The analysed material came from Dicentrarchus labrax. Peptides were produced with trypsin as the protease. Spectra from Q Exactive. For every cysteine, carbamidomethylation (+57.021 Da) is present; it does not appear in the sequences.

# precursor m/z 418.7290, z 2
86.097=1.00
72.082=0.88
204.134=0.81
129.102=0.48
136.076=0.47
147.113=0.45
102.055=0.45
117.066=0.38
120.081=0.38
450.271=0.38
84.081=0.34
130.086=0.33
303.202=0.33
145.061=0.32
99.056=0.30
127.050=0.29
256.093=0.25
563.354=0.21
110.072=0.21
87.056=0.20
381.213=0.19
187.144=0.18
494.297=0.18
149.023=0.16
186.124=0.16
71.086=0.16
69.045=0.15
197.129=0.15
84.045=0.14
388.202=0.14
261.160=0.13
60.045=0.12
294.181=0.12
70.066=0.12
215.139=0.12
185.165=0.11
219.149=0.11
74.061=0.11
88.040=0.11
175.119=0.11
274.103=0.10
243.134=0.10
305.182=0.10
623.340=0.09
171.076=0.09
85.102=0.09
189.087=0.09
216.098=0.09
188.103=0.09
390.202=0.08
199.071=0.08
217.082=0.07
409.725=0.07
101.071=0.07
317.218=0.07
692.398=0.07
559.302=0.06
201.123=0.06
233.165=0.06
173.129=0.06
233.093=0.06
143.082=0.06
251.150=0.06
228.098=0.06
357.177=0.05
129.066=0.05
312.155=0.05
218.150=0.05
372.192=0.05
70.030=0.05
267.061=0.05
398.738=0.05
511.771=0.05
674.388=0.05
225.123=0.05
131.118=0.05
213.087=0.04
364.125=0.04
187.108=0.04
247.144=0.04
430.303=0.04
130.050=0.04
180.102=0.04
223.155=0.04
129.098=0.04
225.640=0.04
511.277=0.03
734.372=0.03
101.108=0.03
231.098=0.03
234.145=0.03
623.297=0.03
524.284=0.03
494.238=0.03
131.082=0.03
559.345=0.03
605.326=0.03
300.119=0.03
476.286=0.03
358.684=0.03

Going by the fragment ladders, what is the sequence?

The neutral mass of the precursor (m/z 418.7290, 2+) is 835.443 Da.

y fragments, read from the C-terminus, starting with one water and one proton (19.018):
y1 147.113: +128.095 = K
y2 204.134: +57.021 = G
y3 303.202: +99.068 = V
y4 450.271: +147.069 = F
y5 563.354: +113.083 = L/I
y6 692.398: +129.044 = E
The gap from the last y ion to the whole peptide (MH+) is 144.05, which corresponds to maybe G + S; order not shown

We read the b series from the N-terminus, starting from a proton (1.007):
b2 145.061: +144.054 = maybe G + S; order not shown
b3 274.103: +129.042 = E

Reading, N- to C-terminus: (144.054 Da)ELFVGK (unresolved stretches are given as masses). I and L are not distinguished.

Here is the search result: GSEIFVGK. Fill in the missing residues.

GS weighs 144.053, for the gap of 144.054.
Peptide mass: 835.444 Da (calculated).

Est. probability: 99%
Ions assigned:
ion	m/z
imm. L/I	86.097
imm. V	72.082
y2	204.134
y1-H2O	129.102
y1	147.113
imm. E	102.055
a2	117.066
imm. F	120.081
y4	450.271
imm. K-NH3	84.081
y1-NH3	130.086
y3	303.202
b2	145.061
b2-H2O	127.050
b3-H2O	256.093
y5	563.354
y7-H2O²⁺	381.213
y2-H2O	186.124
imm. E-H2O	84.045
int IF	261.160
imm. S	60.045
int EI-CO	215.139
int FV-CO	219.149
b3	274.103
int EI	243.134
int SE-CO	189.087
int EIF	390.202
int SE-H2O	199.071
int SE	217.082
precursor-H2O²⁺	409.725
y6	692.398
int IF-CO	233.165
int EIF-H2O	372.192
y6-H2O	674.388
int EI-H2O	225.123
y2-NH3	187.108
int FV	247.144
y4²⁺	225.640
imm. K	101.108